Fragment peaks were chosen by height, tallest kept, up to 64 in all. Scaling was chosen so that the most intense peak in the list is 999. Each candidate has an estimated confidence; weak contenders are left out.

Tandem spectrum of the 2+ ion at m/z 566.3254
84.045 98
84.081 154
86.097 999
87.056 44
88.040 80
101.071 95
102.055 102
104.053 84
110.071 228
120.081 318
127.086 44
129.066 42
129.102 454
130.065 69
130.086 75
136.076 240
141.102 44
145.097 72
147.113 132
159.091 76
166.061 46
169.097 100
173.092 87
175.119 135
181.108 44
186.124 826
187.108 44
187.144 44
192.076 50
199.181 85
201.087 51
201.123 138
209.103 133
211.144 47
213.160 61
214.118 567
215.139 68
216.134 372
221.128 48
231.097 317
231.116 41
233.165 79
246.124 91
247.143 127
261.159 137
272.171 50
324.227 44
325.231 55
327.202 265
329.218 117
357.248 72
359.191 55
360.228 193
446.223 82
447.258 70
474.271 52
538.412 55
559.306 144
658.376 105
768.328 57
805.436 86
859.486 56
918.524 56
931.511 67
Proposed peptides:
1. NVLFVISKPD, very high, 99%
Modified residues: none
Elemental formula: C53H86N12O15
Monoisotopic mass: 1130.6336 Da
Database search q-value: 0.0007
Measured neutral mass: 1130.636 Da
Specificity: one end was not made by the enzyme
Stretches of unproven order: N1-V2, P9-D10
Fragment matches:
immonium L/I 86.097
a2 186.124
b2 214.118
internal SK 216.134
immonium F 120.081
y2 231.097
b3 327.202
internal VLF 360.228
immonium K-17 84.081
y5 559.306
internal IS 201.123
internal LF 261.159
internal FV 247.143
internal ISK 329.218
y6 658.376
y7 805.436
y4 446.223
immonium D 88.040
internal LF-28 233.165
internal FVIS 447.258
internal VL 213.160
y8 918.524
y3 359.191
b4 474.271
a1 87.056

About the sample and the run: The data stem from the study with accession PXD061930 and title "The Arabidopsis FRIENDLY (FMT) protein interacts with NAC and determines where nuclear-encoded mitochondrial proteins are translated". Species sampled: Arabidopsis thaliana. Sample details: material: seedlings; time: 8 days growth, 6 h biotin labelling; medium: liquid medium; extract: streptavidin-purified biotinylated proteins, on-bead trypsin digest. The protease used was trypsin. Which instrument? Q Exactive Plus.